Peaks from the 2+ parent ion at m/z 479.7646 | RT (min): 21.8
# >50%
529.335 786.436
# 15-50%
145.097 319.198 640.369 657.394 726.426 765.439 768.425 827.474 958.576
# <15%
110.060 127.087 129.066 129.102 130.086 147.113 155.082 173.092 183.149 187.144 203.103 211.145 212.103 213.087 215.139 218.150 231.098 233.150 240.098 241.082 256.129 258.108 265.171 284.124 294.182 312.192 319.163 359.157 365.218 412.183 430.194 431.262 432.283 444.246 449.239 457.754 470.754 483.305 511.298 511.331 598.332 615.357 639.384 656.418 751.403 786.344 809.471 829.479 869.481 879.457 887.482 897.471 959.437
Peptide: ATEQPLTAK
P(correct): 99%
Chemical formula: C41H71N11O15 | Mass error: +1.6 ppm | Cleavages seen: 8 of 8 | Species: Homo sapiens | Precursor neutral mass: 957.515 Da | Order not shown by the fragments: none
Peak labels: 147.113 -> y(1); 218.150 -> y(2); 319.198 -> y(3); 432.283 -> y(4); 529.335 -> y(5); 265.171 -> y(5)²⁺; 657.394 -> y(6); 786.436 -> y(7); 887.482 -> y(8); 444.246 -> y(8)²⁺; 173.092 -> b(2); 430.194 -> b(4); 129.102 -> y(1)-H2O; 130.086 -> y(1)-NH3; 639.384 -> y(6)-H2O; 640.369 -> y(6)-NH3; 768.425 -> y(7)-H2O; 869.481 -> y(8)-H2O; 155.082 -> b(2)-H2O; 284.124 -> b(3)-H2O; 412.183 -> b(4)-H2O; 145.097 -> a(2); 470.754 -> precursor-H2O²⁺; 183.149 -> internal PL-CO; 187.144 -> internal LT-CO; 203.103 -> internal TE-CO; 211.145 -> internal PL; 213.087 -> internal TE-H2O; 215.139 -> internal LT; 231.098 -> internal TE; 240.098 -> internal EQ-H2O; 258.108 -> internal EQ; 294.182 -> internal PLT-H2O; 312.192 -> internal PLT; 359.157 -> internal TEQ

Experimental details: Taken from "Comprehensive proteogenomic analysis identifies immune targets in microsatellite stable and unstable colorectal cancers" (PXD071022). The biological source of the sample is Homo sapiens. No digest: the peptides were measured without adding a protease. What were the spectra measured on? Orbitrap Ascend.